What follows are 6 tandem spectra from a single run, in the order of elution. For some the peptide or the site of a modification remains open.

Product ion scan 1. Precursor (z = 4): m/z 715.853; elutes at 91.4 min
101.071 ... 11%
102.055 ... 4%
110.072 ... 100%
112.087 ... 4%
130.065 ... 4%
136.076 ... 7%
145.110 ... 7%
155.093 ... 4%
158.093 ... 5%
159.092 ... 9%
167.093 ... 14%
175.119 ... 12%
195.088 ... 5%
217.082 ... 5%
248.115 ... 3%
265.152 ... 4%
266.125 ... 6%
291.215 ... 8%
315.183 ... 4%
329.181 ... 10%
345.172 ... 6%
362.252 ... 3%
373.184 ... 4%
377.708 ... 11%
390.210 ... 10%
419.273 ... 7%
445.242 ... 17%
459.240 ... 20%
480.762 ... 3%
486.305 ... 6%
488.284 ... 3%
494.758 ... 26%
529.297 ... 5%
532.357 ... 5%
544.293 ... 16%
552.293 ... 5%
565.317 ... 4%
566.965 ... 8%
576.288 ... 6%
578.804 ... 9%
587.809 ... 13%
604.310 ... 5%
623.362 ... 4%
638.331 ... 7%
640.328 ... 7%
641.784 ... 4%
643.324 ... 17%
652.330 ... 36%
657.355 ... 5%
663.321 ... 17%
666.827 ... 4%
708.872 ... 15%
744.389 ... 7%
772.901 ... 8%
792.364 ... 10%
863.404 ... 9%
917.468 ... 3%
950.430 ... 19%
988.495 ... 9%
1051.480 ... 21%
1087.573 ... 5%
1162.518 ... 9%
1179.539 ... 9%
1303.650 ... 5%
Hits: {"[iTRAQ4plex]-NNRQPYAVSELAGHQTSAESWGTGR": "almost certain"}
Bonds covered: 20 of 24
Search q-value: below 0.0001
Ion assignments:
101.071 ... 11% [imm(Q)]
102.055 ... 4% [imm(E)]
110.072 ... 100% [imm(H)]
112.087 ... 4% [imm(R-NH3)]
130.065 ... 4% [?]
136.076 ... 7% [imm(Y)]
145.110 ... 7% [tag ion]
155.093 ... 4% [?]
158.093 ... 5% [y1-NH3]
159.092 ... 9% [imm(W)]
167.093 ... 14% [internal GH-CO]
175.119 ... 12% [y1]
195.088 ... 5% [internal GH]
217.082 ... 5% [internal SE]
248.115 ... 3% [?]
265.152 ... 4% [b3^2+]
266.125 ... 6% [internal HQ]
291.215 ... 8% [?]
315.183 ... 4% [?]
329.181 ... 10% [b4^2+]
345.172 ... 6% [?]
362.252 ... 3% [?]
373.184 ... 4% [y4-NH3]
377.708 ... 11% [b5^2+]
390.210 ... 10% [y4]
419.273 ... 7% [?]
445.242 ... 17% [?]
459.240 ... 20% [b6^2+]
480.762 ... 3% [?]
486.305 ... 6% [?]
488.284 ... 3% [?]
494.758 ... 26% [b7^2+]
529.297 ... 5% [b3]
532.357 ... 5% [?]
544.293 ... 16% [b8^2+]
552.293 ... 5% [?]
565.317 ... 4% [?]
566.965 ... 8% [?]
576.288 ... 6% [y5]
578.804 ... 9% [b9-H2O^2+]
587.809 ... 13% [b9^2+]
604.310 ... 5% [?]
623.362 ... 4% [?]
638.331 ... 7% [?]
640.328 ... 7% [b4-NH3]
641.784 ... 4% [?]
643.324 ... 17% [b10-H2O^2+]
652.330 ... 36% [b10^2+]
657.355 ... 5% [b4]
663.321 ... 17% [y6]
666.827 ... 4% [?]
708.872 ... 15% [b11^2+]
744.389 ... 7% [b12^2+]
772.901 ... 8% [b13^2+]
792.364 ... 10% [y7]
863.404 ... 9% [y8]
917.468 ... 3% [b6]
950.430 ... 19% [y9]
988.495 ... 9% [?]
1051.480 ... 21% [y10]
1087.573 ... 5% [b8]
1162.518 ... 9% [y11-NH3]
1179.539 ... 9% [y11]
1303.650 ... 5% [b10]

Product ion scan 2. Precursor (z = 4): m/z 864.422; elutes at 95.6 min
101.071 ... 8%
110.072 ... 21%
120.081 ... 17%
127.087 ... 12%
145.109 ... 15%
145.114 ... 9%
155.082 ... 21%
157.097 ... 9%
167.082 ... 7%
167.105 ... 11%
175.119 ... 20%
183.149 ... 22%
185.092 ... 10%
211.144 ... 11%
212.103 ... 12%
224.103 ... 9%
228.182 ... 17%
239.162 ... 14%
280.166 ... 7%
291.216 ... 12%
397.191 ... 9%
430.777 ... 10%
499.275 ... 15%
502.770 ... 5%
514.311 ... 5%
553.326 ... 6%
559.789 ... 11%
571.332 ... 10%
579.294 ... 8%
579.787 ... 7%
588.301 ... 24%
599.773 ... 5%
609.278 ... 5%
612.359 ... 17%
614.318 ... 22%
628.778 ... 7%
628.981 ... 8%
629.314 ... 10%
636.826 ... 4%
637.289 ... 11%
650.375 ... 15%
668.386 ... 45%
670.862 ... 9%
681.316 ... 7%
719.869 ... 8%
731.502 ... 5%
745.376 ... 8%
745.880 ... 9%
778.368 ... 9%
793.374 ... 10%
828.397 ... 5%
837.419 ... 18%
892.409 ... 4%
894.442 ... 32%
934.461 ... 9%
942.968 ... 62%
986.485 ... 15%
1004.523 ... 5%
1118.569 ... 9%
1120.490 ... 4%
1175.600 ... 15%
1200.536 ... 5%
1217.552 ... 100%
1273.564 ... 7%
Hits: {"[iTRAQ4plex]-RES[Phospho]LTSFGNGPLSPGGPSK[iTRAQ4plex]PGGGGGGPGSSSTSR": "highly likely"}
Bonds covered: 12 of 33
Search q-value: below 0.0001
Ion assignments:
101.071 ... 8% [?]
110.072 ... 21% [?]
120.081 ... 17% [imm(F)]
127.087 ... 12% [internal GP-CO]
145.109 ... 15% [tag ion]
145.114 ... 9% [?]
155.082 ... 21% [internal GP]
157.097 ... 9% [internal SP-CO]
167.082 ... 7% [internal SP-H2O]
167.105 ... 11% [?]
175.119 ... 20% [y1]
183.149 ... 22% [internal PL-CO]
185.092 ... 10% [internal SP]
211.144 ... 11% [internal PL]
212.103 ... 12% [internal PGG]
224.103 ... 9% [?]
228.182 ... 17% [?]
239.162 ... 14% [?]
280.166 ... 7% [?]
291.216 ... 12% [?]
397.191 ... 9% [b5-H2O^2+]
430.777 ... 10% [?]
499.275 ... 15% [b3-H3PO4]
502.770 ... 5% [b8-H3PO4^2+]
514.311 ... 5% [internal GPSK[iTRAQ4plex]]
553.326 ... 6% [?]
559.789 ... 11% [b9-H3PO4^2+]
571.332 ... 10% [?]
579.294 ... 8% [?]
579.787 ... 7% [?]
588.301 ... 24% [b10-H3PO4^2+]
599.773 ... 5% [b9-H2O^2+]
609.278 ... 5% [y15^2+]
612.359 ... 17% [b4-H3PO4]
614.318 ... 22% [?]
628.778 ... 7% [b10-NH3^2+]
628.981 ... 8% [y21^3+]
629.314 ... 10% [y21^3+ M+1]
636.826 ... 4% [b11-H3PO4^2+]
637.289 ... 11% [b10^2+]
650.375 ... 15% [?]
668.386 ... 45% [internal PGGPSK[iTRAQ4plex]]
670.862 ... 9% [?]
681.316 ... 7% [y7]
719.869 ... 8% [?]
731.502 ... 5% [?]
745.376 ... 8% [y16^2+]
745.880 ... 9% [y16^2+ M+1]
778.368 ... 9% [y8]
793.374 ... 10% [b5-H2O]
828.397 ... 5% [?]
837.419 ... 18% [y18^2+]
892.409 ... 4% [y10]
894.442 ... 32% [y20^2+]
934.461 ... 9% [?]
942.968 ... 62% [y21^2+]
986.485 ... 15% [y22^2+]
1004.523 ... 5% [b8-H3PO4]
1118.569 ... 9% [b9-H3PO4]
1120.490 ... 4% [y14]
1175.600 ... 15% [b10-H3PO4]
1200.536 ... 5% [y15-NH3]
1217.552 ... 100% [y15]
1273.564 ... 7% [b10]

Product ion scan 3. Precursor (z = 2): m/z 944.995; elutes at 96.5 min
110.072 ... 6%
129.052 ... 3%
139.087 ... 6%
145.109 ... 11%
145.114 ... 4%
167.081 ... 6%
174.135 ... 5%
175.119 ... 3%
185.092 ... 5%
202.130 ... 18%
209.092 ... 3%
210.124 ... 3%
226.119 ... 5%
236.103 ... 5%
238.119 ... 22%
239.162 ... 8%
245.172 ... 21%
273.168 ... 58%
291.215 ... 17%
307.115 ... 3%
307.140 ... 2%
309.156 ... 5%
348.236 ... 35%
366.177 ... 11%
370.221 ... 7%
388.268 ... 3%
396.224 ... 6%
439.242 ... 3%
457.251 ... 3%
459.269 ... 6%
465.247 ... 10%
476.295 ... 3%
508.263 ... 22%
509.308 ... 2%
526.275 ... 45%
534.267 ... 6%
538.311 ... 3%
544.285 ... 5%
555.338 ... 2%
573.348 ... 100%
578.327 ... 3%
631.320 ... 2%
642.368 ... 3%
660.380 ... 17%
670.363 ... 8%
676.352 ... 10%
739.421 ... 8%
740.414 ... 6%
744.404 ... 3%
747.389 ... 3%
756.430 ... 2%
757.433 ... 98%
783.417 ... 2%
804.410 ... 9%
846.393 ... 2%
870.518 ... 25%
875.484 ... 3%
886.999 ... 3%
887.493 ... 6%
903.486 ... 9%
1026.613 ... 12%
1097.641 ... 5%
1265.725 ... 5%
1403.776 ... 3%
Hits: {"[iTRAQ4plex]-GAPSS[Phospho]PAAGVLPSPQGK[iTRAQ4plex]": "almost certain"}
Bonds covered: 14 of 16
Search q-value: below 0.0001
Ion assignments:
110.072 ... 6% [?]
129.052 ... 3% [?]
139.087 ... 6% [?]
145.109 ... 11% [tag ion]
145.114 ... 4% [?]
167.081 ... 6% [internal PS-H2O]
174.135 ... 5% [a1]
175.119 ... 3% [?]
185.092 ... 5% [internal PS]
202.130 ... 18% [b1]
209.092 ... 3% [?]
210.124 ... 3% [?]
226.119 ... 5% [internal PQ]
236.103 ... 5% [?]
238.119 ... 22% [?]
239.162 ... 8% [?]
245.172 ... 21% [a2]
273.168 ... 58% [b2]
291.215 ... 17% [y1]
307.115 ... 3% [?]
307.140 ... 2% [?]
309.156 ... 5% [?]
348.236 ... 35% [y2]
366.177 ... 11% [?]
370.221 ... 7% [b3]
388.268 ... 3% [?]
396.224 ... 6% [internal PAAGV]
439.242 ... 3% [b4-H2O]
457.251 ... 3% [b4]
459.269 ... 6% [y3-NH3]
465.247 ... 10% [?]
476.295 ... 3% [y3]
508.263 ... 22% [?]
509.308 ... 2% [internal PAAGVL]
526.275 ... 45% [b5-H3PO4]
534.267 ... 6% [?]
538.311 ... 3% [?]
544.285 ... 5% [?]
555.338 ... 2% [y4-H2O]
573.348 ... 100% [y4]
578.327 ... 3% [?]
631.320 ... 2% [?]
642.368 ... 3% [y5-H2O]
660.380 ... 17% [y5]
670.363 ... 8% [?]
676.352 ... 10% [?]
739.421 ... 8% [y6-H2O]
740.414 ... 6% [?]
744.404 ... 3% [?]
747.389 ... 3% [?]
756.430 ... 2% [?]
757.433 ... 98% [y6]
783.417 ... 2% [?]
804.410 ... 9% [?]
846.393 ... 2% [?]
870.518 ... 25% [y7]
875.484 ... 3% [?]
886.999 ... 3% [?]
887.493 ... 6% [?]
903.486 ... 9% [?]
1026.613 ... 12% [y9]
1097.641 ... 5% [y10]
1265.725 ... 5% [y12]
1403.776 ... 3% [?]

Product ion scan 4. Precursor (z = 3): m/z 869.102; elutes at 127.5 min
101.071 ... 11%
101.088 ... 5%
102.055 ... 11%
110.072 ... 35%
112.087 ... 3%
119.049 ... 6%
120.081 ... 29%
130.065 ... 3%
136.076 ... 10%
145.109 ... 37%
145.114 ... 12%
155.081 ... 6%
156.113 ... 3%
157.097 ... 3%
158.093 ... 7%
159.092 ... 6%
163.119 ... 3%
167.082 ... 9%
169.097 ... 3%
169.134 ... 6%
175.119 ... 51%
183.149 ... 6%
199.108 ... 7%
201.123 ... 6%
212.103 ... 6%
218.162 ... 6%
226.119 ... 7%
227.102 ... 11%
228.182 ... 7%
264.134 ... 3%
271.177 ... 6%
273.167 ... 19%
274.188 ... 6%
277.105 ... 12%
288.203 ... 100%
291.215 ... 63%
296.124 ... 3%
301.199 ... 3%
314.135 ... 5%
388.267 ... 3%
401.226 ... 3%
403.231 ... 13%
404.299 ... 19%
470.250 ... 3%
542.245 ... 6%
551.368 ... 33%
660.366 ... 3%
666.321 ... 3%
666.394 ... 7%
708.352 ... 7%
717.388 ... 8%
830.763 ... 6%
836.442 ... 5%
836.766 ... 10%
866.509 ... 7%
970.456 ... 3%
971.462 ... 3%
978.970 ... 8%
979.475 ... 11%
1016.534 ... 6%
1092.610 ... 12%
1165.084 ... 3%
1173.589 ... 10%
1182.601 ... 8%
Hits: {"[iTRAQ4plex]-QQS[Phospho]TGSDRLSQTPESLDFLK[iTRAQ4plex]": "about even", "[iTRAQ4plex]-QQSTGSDRLSQT[Phospho]PESLDFLK[iTRAQ4plex]": "less likely", "[iTRAQ4plex]-QQST[Phospho]GSDRLSQTPESLDFLK[iTRAQ4plex]": "less likely", "[iTRAQ4plex]-QQSTGS[Phospho]DRLSQTPESLDFLK[iTRAQ4plex]": "less likely"}
Ion assignments (top candidate):
101.071 ... 11% [imm(Q)]
101.088 ... 5% [?]
102.055 ... 11% [imm(E)]
110.072 ... 35% [?]
112.087 ... 3% [imm(R-NH3)]
119.049 ... 6% [?]
120.081 ... 29% [imm(F)]
130.065 ... 3% [?]
136.076 ... 10% [?]
145.109 ... 37% [tag ion]
145.114 ... 12% [?]
155.081 ... 6% [?]
156.113 ... 3% [?]
157.097 ... 3% [?]
158.093 ... 7% [?]
159.092 ... 6% [?]
163.119 ... 3% [?]
167.082 ... 9% [?]
169.097 ... 3% [?]
169.134 ... 6% [?]
175.119 ... 51% [?]
183.149 ... 6% [?]
199.108 ... 7% [?]
201.123 ... 6% [?]
212.103 ... 6% [?]
218.162 ... 6% [?]
226.119 ... 7% [?]
227.102 ... 11% [?]
228.182 ... 7% [?]
264.134 ... 3% [?]
271.177 ... 6% [?]
273.167 ... 19% [b1]
274.188 ... 6% [y1-NH3]
277.105 ... 12% [?]
288.203 ... 100% [?]
291.215 ... 63% [y1]
296.124 ... 3% [internal PES-H2O]
301.199 ... 3% [?]
314.135 ... 5% [internal PES]
388.267 ... 3% [?]
401.226 ... 3% [b2]
403.231 ... 13% [?]
404.299 ... 19% [y2]
470.250 ... 3% [b3-H3PO4]
542.245 ... 6% [internal PESLD]
551.368 ... 33% [y3]
660.366 ... 3% [?]
666.321 ... 3% [?]
666.394 ... 7% [y4]
708.352 ... 7% [b12-H3PO4^2+]
717.388 ... 8% [?]
830.763 ... 6% [?]
836.442 ... 5% [precursor-H3PO4^3+]
836.766 ... 10% [?]
866.509 ... 7% [y6]
970.456 ... 3% [?]
971.462 ... 3% [?]
978.970 ... 8% [b17-H3PO4^2+]
979.475 ... 11% [b17-H3PO4^2+ M+1]
1016.534 ... 6% [?]
1092.610 ... 12% [y8]
1165.084 ... 3% [?]
1173.589 ... 10% [?]
1182.601 ... 8% [?]

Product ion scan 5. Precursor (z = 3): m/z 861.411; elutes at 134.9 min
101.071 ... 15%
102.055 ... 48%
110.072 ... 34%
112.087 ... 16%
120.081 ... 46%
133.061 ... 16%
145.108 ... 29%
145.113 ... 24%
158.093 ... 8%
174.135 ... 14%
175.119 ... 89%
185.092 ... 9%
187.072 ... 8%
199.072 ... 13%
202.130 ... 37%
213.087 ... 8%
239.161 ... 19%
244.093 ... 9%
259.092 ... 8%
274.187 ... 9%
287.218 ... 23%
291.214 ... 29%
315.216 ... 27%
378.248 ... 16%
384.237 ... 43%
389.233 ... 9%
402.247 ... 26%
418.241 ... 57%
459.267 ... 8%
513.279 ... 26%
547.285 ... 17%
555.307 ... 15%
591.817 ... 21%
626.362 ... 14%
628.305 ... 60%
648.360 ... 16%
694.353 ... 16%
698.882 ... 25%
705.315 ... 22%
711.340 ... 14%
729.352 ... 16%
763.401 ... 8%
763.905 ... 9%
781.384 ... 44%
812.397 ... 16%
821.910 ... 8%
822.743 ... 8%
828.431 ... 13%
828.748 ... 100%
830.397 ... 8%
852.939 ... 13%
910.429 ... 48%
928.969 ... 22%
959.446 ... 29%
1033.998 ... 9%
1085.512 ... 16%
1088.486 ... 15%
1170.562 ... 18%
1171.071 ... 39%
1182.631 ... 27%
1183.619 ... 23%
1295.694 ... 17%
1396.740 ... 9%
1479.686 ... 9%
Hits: {"[iTRAQ4plex]-GLS[Phospho]EDTTEETLK[iTRAQ4plex]ESFEGSVR": "almost certain"}
Bonds covered: 14 of 19
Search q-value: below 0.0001
Ion assignments:
101.071 ... 15% [?]
102.055 ... 48% [imm(E)]
110.072 ... 34% [?]
112.087 ... 16% [imm(R-NH3)]
120.081 ... 46% [imm(F)]
133.061 ... 16% [?]
145.108 ... 29% [tag ion]
145.113 ... 24% [?]
158.093 ... 8% [y1-NH3]
174.135 ... 14% [a1]
175.119 ... 89% [y1]
185.092 ... 9% [?]
187.072 ... 8% [internal EG]
199.072 ... 13% [?]
202.130 ... 37% [b1]
213.087 ... 8% [?]
239.161 ... 19% [?]
244.093 ... 9% [?]
259.092 ... 8% [internal EE]
274.187 ... 9% [y2]
287.218 ... 23% [a2]
291.214 ... 29% [?]
315.216 ... 27% [b2]
378.248 ... 16% [?]
384.237 ... 43% [b3-H3PO4]
389.233 ... 9% [?]
402.247 ... 26% [internal K[iTRAQ4plex]E]
418.241 ... 57% [y4]
459.267 ... 8% [?]
513.279 ... 26% [b4-H3PO4]
547.285 ... 17% [y5]
555.307 ... 15% [?]
591.817 ... 21% [y9^2+]
626.362 ... 14% [?]
628.305 ... 60% [b5-H3PO4]
648.360 ... 16% [y10^2+]
694.353 ... 16% [y6]
698.882 ... 25% [y11^2+]
705.315 ... 22% [?]
711.340 ... 14% [?]
729.352 ... 16% [b6-H3PO4]
763.401 ... 8% [y12^2+]
763.905 ... 9% [y12^2+ M+1]
781.384 ... 44% [y7]
812.397 ... 16% [?]
821.910 ... 8% [?]
822.743 ... 8% [?]
828.431 ... 13% [?]
828.748 ... 100% [precursor-H3PO4^3+]
830.397 ... 8% [b7-H3PO4]
852.939 ... 13% [?]
910.429 ... 48% [y8]
928.969 ... 22% [y15^2+]
959.446 ... 29% [b8-H3PO4]
1033.998 ... 9% [b16-H3PO4^2+]
1085.512 ... 16% [y18-H3PO4^2+]
1088.486 ... 15% [b9-H3PO4]
1170.562 ... 18% [?]
1171.071 ... 39% [?]
1182.631 ... 27% [y9]
1183.619 ... 23% [?]
1295.694 ... 17% [y10]
1396.740 ... 9% [y11]
1479.686 ... 9% [?]

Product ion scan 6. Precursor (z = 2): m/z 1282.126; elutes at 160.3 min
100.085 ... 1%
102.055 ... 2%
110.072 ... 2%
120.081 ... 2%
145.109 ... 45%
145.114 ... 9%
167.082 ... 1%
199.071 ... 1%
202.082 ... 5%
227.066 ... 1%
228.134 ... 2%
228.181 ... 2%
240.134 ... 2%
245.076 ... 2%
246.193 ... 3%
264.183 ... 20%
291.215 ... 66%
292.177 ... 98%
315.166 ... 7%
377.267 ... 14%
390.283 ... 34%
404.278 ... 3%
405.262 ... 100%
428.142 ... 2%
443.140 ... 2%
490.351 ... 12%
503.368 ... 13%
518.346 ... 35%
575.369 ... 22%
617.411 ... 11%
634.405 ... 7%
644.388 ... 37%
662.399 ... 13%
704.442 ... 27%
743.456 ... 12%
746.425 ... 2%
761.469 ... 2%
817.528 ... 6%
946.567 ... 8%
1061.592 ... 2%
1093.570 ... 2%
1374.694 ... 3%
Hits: {"[iTRAQ4plex]-FIIGSVS[Phospho]EDNSEDEISNLVK[iTRAQ4plex]": "highly likely", "[iTRAQ4plex]-FIIGSVSEDNS[Phospho]EDEISNLVK[iTRAQ4plex]": "less likely"}
Bonds covered: 14 of 19
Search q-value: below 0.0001
Ion assignments (top candidate):
100.085 ... 1% [?]
102.055 ... 2% [imm(E)]
110.072 ... 2% [?]
120.081 ... 2% [imm(F)]
145.109 ... 45% [tag ion]
145.114 ... 9% [?]
167.082 ... 1% [?]
199.071 ... 1% [?]
202.082 ... 5% [internal NS]
227.066 ... 1% [internal ED-H2O]
228.134 ... 2% [internal NL]
228.181 ... 2% [?]
240.134 ... 2% [?]
245.076 ... 2% [internal ED]
246.193 ... 3% [?]
264.183 ... 20% [a1]
291.215 ... 66% [y1]
292.177 ... 98% [b1]
315.166 ... 7% [internal ISN]
377.267 ... 14% [a2]
390.283 ... 34% [y2]
404.278 ... 3% [?]
405.262 ... 100% [b2]
428.142 ... 2% [?]
443.140 ... 2% [?]
490.351 ... 12% [a3]
503.368 ... 13% [y3]
518.346 ... 35% [b3]
575.369 ... 22% [b4]
617.411 ... 11% [y4]
634.405 ... 7% [a5]
644.388 ... 37% [b5-H2O]
662.399 ... 13% [b5]
704.442 ... 27% [y5]
743.456 ... 12% [b6-H2O]
746.425 ... 2% [?]
761.469 ... 2% [b6]
817.528 ... 6% [y6]
946.567 ... 8% [y7]
1061.592 ... 2% [y8]
1093.570 ... 2% [?]
1374.694 ... 3% [y11-NH3]

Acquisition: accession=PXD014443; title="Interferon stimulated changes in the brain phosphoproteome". Origin (species): Mus musculus. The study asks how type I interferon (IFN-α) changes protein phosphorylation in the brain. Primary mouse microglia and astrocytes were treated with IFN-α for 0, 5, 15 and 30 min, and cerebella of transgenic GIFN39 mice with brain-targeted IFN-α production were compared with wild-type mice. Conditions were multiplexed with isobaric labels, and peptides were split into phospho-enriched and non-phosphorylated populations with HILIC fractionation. Sample conditions: material: primary astrocytes; extract: singly phosphorylated peptides; fraction: 2. The enzyme used for digestion was trypsin. Which instrument? Q Exactive.